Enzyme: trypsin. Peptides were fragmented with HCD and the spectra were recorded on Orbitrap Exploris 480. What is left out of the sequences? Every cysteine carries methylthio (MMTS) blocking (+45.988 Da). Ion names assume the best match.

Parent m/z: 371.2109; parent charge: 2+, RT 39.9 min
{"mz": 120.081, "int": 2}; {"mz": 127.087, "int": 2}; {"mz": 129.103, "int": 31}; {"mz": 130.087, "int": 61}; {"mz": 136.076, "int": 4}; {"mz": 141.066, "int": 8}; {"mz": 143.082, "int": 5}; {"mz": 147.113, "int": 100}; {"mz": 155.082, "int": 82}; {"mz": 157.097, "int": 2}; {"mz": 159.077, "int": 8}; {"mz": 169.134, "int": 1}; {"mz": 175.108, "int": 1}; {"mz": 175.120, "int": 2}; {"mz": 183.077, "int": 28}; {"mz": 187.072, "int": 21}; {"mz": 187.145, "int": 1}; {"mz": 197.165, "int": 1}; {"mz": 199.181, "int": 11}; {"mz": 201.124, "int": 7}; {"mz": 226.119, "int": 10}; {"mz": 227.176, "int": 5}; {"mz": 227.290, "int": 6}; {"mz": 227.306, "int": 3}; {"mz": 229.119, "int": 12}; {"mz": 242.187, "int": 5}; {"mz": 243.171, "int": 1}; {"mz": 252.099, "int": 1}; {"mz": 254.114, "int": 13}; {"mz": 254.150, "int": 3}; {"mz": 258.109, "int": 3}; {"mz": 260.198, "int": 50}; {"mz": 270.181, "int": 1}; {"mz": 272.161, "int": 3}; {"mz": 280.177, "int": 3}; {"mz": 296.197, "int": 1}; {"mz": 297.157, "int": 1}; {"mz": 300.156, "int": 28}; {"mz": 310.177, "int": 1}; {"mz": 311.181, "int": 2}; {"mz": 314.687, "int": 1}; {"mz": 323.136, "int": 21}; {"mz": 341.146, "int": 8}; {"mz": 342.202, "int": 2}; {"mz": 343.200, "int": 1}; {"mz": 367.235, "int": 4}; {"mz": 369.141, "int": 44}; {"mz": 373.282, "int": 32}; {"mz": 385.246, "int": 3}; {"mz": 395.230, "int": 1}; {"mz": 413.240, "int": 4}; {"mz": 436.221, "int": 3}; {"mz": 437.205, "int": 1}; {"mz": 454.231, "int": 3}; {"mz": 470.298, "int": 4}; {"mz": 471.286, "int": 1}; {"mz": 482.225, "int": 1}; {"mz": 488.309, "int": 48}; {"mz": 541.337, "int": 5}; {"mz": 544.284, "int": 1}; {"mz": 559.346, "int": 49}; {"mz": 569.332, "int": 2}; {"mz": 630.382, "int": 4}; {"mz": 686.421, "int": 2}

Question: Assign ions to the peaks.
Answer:
129.103: y1-18
130.087: y1-17
143.082: int AA
147.113: y1
155.082: a2
159.077: int AD-28
183.077: b2
187.072: int AD
199.181: int LI-28
201.124: int DL-28
226.119: a3
227.176: int LI
229.119: int DL
242.187: y2-18
243.171: y2-17
254.114: b3
258.109: int AAD
260.198: y2
280.177: y5(2+)
300.156: int ADL
341.146: a4
342.202: int DLI
369.141: b4
373.282: y3
413.240: int ADLI
454.231: a5
470.298: y4-18
471.286: y4-17
482.225: b5
488.309: y4
541.337: y5-18
559.346: y5
630.382: y6

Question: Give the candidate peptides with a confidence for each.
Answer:
1. [Glu->pyro-Glu]-EAADLIK - 90%